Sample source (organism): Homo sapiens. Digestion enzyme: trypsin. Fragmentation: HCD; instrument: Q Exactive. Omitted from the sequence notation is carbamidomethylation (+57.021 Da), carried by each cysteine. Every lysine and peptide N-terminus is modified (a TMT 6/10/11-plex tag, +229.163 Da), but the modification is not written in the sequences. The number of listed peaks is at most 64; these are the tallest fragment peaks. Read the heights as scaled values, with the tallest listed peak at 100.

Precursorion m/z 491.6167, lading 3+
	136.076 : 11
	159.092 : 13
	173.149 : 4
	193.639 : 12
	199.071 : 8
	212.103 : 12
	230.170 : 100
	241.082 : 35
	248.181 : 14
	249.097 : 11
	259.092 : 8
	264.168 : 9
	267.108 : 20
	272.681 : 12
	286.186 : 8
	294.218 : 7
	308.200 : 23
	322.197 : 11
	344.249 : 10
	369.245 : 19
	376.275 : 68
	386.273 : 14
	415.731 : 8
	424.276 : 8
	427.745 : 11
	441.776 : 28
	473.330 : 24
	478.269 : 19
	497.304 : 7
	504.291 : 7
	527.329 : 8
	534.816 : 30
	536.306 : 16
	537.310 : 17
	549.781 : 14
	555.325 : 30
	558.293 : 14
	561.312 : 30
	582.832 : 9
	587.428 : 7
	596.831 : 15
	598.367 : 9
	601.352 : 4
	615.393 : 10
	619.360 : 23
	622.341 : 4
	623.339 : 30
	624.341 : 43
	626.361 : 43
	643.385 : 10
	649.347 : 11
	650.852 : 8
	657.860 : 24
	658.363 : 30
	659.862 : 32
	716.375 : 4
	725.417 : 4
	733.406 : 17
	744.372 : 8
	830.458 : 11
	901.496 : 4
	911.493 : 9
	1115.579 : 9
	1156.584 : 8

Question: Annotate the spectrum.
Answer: 376.28 = y1 | 619.36 = y3 | 733.41 = y4 | 830.46 = y5 | 415.73 = y5^2+ | 901.50 = y6 | 386.27 = b1 | 193.64 = b1^2+ | 643.39 = b3 | 322.20 = b3^2+ | 427.75 = b5^2+ | 601.35 = y3-18 | 716.38 = y4-17 | 555.33 = b2-17 | 626.36 = b3-17 | 615.39 = a3 | 159.09 = imm W | 230.17 = cleaved tag

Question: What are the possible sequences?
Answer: RWAPNENK 0.99

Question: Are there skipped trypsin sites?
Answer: Missed after R1; count 1.